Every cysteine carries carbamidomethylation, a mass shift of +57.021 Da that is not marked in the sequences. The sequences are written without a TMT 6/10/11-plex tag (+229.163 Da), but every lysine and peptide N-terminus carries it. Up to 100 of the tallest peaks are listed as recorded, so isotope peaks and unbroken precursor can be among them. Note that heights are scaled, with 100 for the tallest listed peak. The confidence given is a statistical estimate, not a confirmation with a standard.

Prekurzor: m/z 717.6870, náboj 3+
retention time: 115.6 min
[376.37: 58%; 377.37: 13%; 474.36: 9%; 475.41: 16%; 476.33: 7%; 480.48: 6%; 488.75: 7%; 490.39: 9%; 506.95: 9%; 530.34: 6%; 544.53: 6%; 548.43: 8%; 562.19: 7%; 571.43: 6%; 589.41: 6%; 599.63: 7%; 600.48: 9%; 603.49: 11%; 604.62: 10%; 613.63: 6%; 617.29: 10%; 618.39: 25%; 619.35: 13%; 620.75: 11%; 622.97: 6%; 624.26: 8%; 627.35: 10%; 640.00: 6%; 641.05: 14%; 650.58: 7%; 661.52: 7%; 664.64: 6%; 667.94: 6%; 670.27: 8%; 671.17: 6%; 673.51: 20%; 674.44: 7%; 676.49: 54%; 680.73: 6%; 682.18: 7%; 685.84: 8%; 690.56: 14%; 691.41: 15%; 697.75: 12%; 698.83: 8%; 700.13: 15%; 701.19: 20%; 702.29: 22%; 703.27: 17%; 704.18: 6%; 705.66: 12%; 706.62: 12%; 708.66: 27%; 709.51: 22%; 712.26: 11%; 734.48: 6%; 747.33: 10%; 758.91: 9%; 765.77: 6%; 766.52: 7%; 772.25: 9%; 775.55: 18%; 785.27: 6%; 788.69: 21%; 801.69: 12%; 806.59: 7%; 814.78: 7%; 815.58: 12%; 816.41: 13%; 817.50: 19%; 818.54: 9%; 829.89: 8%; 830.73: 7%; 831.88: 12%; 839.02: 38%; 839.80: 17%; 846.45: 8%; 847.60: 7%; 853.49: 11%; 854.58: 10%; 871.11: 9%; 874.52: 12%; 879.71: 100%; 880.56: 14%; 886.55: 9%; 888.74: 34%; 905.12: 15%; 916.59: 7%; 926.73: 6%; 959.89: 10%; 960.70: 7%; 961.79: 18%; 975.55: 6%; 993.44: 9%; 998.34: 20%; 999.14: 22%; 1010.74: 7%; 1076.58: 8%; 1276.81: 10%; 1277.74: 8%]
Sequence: MESLYQCGFDDTVK
Reliability: 90%
Share of listed intensity explained: 27%
Source protein: Patatin-like phospholipase domain-containing protein 4 (PNPLA4, P41247)
Protein's organism: Homo sapiens
Residues the ladder does not order: M1-E2, S3-L4, Q6-C7, G8-F9, D11-T12
Peaks accounted for: 376.37 (y_1); 377.37 (y_1+i); 475.41 (y_2); 490.39 (b_2); 571.43 (b_7^2); 673.51 (b_9^2 or y_4-H2O); 690.56 (b_4); 691.41 (y_4); 806.59 (y_5); 839.02 (b_12^2); 853.49 (b_5); 879.71 (b_13-H2O^2); 888.74 (b_13^2); 1010.74 (y_7)

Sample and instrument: The origin of the sample is Homo sapiens. The digest was prepared with trypsin. Acquisition details: instrument Orbitrap Fusion Lumos, fragmentation CID. Expect fragment mass errors of up to 0.5 m/z.